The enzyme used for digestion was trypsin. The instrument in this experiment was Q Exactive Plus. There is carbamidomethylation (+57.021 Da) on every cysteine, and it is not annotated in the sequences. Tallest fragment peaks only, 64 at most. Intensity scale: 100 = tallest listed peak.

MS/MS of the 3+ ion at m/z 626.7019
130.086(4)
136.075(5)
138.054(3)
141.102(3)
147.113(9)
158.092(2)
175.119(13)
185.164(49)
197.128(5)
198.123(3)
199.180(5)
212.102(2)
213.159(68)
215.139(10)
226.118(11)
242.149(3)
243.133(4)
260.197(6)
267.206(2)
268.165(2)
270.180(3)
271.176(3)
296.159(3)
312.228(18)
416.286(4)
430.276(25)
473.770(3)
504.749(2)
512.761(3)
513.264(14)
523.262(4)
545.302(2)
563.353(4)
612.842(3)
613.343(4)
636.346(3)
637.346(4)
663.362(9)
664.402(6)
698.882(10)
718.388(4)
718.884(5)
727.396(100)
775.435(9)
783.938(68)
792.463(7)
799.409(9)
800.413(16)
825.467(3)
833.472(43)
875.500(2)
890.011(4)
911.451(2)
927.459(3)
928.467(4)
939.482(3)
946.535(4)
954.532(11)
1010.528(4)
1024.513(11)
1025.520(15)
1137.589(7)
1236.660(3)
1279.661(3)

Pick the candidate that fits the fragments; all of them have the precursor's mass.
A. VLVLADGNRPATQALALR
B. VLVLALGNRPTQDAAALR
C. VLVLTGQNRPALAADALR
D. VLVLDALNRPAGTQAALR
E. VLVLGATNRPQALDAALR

Option: E; peptide: VLVLGATNRPQALDAALR. Ion types: b and y; matched: 7 for A, 8 for B, 9 for C, 8 for D and 13 for E.

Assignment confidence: 99%
Peaks accounted for: y1 (175.119), y4 (430.276), y5 (545.302), y9 (954.532), y11^2 (612.842), y12^2 (663.362), y13^2 (698.882), y14^2 (727.396), y15^2 (783.938), y16^2 (833.472), y17^2 (890.011), b2 (213.159), b3 (312.228), y1-NH3 (158.092), y2-NH3 (271.176), y14-H2O^2 (718.388), y14-NH3^2 (718.884), a2 (185.164), int. PQ-CO (198.123), int. PQ (226.118), int. LGA (242.149), int. VLG (270.180), y11^2 13C (613.343)
Probable second peptide in the scan: ELAM[Oxidation]QTFGVLK, charge 2, m/z 626.83; its peaks: y1 (147.113), b2 (243.133), y2 (260.197), y4 (416.286), y5 (563.353), y6 (664.402), y7 (792.463), y9 (1010.528)